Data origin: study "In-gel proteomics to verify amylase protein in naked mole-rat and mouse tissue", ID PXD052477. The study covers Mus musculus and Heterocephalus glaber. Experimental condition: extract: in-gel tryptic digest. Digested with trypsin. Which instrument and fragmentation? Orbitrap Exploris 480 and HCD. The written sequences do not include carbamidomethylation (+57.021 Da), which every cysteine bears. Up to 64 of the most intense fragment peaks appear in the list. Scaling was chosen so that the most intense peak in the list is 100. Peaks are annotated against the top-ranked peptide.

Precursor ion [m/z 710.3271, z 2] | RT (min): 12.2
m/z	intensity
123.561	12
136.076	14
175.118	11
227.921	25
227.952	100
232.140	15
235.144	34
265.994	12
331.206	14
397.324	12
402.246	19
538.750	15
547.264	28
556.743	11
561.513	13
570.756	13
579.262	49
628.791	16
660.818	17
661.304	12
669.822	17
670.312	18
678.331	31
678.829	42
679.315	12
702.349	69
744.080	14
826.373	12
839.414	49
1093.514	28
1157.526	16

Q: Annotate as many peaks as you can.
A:
y1: 175.118
y2: 232.140
y3: 331.206
y4: 402.246
y7: 702.349
y8: 839.414
y11: 1157.526
y11++: 579.262
y12++: 628.791
y11-CH4SO: 1093.514
y11-CH4SO++: 547.264
y11-NH3++: 570.756
a2: 235.144
immonium Y: 136.076

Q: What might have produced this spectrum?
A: YVGNM[+15.9949]HGNEAVGR
ID confidence: 99%
Other contenders: none close

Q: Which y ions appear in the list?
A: y1, y2, y3, y4, y7, y8, y11 and y12.

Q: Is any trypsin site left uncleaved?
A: No.